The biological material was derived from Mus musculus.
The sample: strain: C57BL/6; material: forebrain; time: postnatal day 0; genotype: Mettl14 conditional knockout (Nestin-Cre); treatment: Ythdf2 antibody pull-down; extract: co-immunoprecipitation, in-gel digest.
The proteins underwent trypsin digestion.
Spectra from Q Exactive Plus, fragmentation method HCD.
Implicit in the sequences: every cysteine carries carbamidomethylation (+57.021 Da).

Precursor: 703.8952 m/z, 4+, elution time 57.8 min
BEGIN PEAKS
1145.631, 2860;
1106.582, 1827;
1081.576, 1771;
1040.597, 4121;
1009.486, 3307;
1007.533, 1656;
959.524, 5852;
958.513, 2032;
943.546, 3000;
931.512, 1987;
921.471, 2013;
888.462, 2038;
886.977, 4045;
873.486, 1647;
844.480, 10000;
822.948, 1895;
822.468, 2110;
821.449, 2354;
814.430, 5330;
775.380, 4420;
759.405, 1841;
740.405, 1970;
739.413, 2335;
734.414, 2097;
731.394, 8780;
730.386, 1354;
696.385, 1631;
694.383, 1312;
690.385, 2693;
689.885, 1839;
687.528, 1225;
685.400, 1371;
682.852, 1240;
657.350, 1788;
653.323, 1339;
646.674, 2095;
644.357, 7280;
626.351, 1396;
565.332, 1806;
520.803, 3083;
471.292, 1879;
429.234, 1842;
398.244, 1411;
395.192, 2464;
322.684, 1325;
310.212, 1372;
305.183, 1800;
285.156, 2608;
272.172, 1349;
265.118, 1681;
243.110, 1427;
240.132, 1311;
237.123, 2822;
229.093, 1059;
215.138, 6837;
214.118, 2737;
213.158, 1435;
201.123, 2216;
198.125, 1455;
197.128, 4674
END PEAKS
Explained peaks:
197.128	b_2-H2O
201.123	int(LS)
213.158	int(LV)
214.118	int(VN)
215.138	b_2
305.183	y_3
310.212	int(PVL)
322.684	y_6++
395.192	int(PPAE)
520.803	y_10++
565.332	int(PPKEL)
626.351	y_6-H2O
644.357	y_6
689.885	b_12++
690.385	b_12++ iso1
731.394	y_7
814.430	b_7
844.480	y_8
886.977	b_16++
943.546	y_9
1040.597	y_10
Hits: {"TLVNKEEPPKELPPAEPVLSPLEGTK": 0.90}
PTMs: none | Elemental formula: C127H210N30O41 | Theoretical neutral mass: 2811.5270 Da | Mass error: +8.8 ppm | Share of listed intensity explained: 50% | Backbone bonds with an ion: 9 of 25 | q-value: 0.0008 | Protein match: Polymerase delta-interacting protein 3 (Poldip3, Q8BG81) | Organism: Mus musculus | Observed mass: 2811.552 Da